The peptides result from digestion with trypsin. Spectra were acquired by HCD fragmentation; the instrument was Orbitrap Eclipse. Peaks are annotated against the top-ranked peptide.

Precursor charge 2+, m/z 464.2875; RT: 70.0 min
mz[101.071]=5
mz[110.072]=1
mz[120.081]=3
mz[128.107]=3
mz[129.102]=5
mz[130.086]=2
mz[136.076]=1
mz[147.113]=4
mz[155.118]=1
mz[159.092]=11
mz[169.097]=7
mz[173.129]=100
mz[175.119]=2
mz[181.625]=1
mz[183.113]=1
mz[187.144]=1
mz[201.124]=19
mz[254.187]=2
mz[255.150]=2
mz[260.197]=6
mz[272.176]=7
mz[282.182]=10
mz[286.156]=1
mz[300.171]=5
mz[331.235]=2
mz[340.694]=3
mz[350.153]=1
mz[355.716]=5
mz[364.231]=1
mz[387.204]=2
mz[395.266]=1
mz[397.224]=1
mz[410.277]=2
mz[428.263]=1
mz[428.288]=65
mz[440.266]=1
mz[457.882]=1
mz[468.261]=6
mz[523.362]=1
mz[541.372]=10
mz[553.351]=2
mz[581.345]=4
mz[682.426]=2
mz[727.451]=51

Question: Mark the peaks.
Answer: y1-H2O+ (129.102), y1-NH3+ (130.086), y1+ (147.113), immonium W (159.092), int PA (169.097), a2+ (173.129), b2-H2O+ (183.113), b2+ (201.124), y2+ (260.197), int WL-CO (272.176), int LPA (282.182), int VW (286.156), int WL (300.171), y3+ (331.235), y6-NH3++ (355.716), y6++ (364.231), b3+ (387.204), int LPAI (395.266), int WLP (397.224), y4-H2O+ (410.277), y4+ (428.288), int WLPA (468.261), y5+ (541.372), y6+ (727.451)

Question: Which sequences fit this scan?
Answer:
1. TVWLPAIK | 0.99

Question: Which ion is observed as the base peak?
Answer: m/z 173.129 is assigned as a2+, that is, the first 2 residues (TV), charge 1+, minus CO.

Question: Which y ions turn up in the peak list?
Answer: y1, y2, y3, y4, y5 and y6.